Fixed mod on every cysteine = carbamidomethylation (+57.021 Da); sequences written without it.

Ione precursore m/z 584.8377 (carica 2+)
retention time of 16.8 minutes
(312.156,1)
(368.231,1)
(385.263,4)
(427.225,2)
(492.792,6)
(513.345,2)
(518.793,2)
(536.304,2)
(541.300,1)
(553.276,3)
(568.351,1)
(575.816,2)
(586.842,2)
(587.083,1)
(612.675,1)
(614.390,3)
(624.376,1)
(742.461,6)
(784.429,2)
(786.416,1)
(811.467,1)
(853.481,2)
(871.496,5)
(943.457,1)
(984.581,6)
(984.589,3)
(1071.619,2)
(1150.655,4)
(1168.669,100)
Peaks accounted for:
1168.67 parent
742.46 y(6)
492.79 y(8)++
984.58 y(8)
871.50 y(7)
385.26 y(3)
614.39 y(5)
853.48 y(7)-H2O
536.30 y(9)++
1071.62 y(9)
513.35 y(4)
427.23 b(4)
784.43 b(7)
368.23 y(3)-NH3
Proposed peptides:
#1 PSLEQTKPIR (prob. 0.99)
Intensity explained: 85%; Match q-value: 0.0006; Order not fixed by the main ion series: P8-R10

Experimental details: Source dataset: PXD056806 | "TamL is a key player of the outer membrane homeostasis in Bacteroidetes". The sample was prepared from Flavobacterium johnsoniae. Conditions of this sample: medium: CYE medium. Cleavage enzyme: trypsin. Spectra were acquired on timsTOF Pro.